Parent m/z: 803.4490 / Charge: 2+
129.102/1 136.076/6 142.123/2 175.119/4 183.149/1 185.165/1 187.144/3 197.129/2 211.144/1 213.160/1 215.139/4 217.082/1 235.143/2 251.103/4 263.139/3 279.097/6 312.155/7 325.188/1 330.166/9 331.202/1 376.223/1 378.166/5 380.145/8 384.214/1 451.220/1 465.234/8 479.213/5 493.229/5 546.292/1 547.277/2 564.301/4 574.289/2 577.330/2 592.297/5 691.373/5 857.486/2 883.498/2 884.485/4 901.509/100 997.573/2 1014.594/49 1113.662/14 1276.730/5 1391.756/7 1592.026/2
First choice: LTDYVLPINSTTIR [99%]
PTMs: none
Elemental formula: C72H120N18O23
Theoretical neutral mass: 1604.8774 Da
Bond coverage: 8 of 13
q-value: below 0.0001
Precursor neutral mass: 1604.883 Da
Interpreted peaks: 136.076 = Imm-Y, 175.119 = y1, 183.149 = LP-CO internal, 185.165 = VL-CO internal, 187.144 = a2, 197.129 = b2-H2O, 211.144 = LP internal, 213.160 = VL internal, 215.139 = b2, 217.082 = TD internal, 235.143 = YV-CO internal, 251.103 = DY-CO internal, 263.139 = YV internal, 279.097 = DY internal, 312.155 = b3-H2O, 325.188 = PIN internal, 330.166 = b3, 376.223 = YVL internal, 378.166 = DYV internal, 380.145 = TDY internal, 465.234 = a4, 479.213 = TDYV internal, 493.229 = b4, 564.301 = a5, 574.289 = b5-H2O, 577.330 = y5, 592.297 = b5, 691.373 = y6, 883.498 = y8-H2O, 884.485 = y8-NH3, 901.509 = y8, 997.573 = y9-NH3, 1014.594 = y9, 1113.662 = y10, 1276.730 = y11, 1391.756 = y12

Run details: Biological source: Schistosoma mansoni. Experimental condition: material: esophageal fragment; time: adult, 45 days after mouse infection. The proteins underwent trypsin digestion.